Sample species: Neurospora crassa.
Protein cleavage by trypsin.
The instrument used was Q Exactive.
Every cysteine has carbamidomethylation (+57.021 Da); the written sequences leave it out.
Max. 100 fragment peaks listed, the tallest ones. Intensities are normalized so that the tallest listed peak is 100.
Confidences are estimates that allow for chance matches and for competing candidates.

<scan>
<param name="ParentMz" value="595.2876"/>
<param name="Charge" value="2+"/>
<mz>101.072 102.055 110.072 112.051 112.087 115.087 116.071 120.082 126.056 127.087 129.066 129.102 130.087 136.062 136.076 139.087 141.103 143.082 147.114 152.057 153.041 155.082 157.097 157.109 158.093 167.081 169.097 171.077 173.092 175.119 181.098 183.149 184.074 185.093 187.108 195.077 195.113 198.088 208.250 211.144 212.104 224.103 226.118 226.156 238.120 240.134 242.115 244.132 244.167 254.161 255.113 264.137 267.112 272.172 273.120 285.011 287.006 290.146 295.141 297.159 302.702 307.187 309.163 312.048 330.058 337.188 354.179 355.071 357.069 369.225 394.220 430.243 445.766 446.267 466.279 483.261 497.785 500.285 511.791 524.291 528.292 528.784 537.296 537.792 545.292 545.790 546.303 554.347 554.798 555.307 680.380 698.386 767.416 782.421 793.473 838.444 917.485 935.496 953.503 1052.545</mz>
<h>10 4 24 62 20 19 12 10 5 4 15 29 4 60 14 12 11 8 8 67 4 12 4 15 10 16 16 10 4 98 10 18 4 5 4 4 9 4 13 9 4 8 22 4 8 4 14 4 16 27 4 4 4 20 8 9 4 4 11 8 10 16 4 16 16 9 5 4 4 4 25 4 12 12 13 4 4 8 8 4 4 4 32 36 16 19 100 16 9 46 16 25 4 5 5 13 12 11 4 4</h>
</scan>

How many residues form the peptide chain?
Number of residues: 10.

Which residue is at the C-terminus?
Arginine [R].

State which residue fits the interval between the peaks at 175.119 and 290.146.
Between the peaks lies a gap of 115.027, matching aspartate (D), for which the residue mass is 115.027.

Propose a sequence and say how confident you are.
RPAS(ph)PTPIDR
Confidence: confident
Competing matches: none found

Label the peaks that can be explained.
y1 175.12
y2 290.15
y4 500.29
y6 698.39
b2 254.16
y1-18 157.11
y1-17 158.09
y2-17 273.12
y4-17 483.26
y8-98 838.44
y9-98 935.50
b3-18 307.19
b4-98 394.22
b9-98 917.49
p-98^2 546.30
imm(R-17) 112.09

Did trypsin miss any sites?
No, none.

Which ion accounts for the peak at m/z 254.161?
The signal at m/z 254.161 corresponds to b2, namely the first 2 residues (RP), charge 1+.

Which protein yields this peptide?
C2H2-type domain-containing protein (NCU08159, Q7S4J1), residues 353 to 362.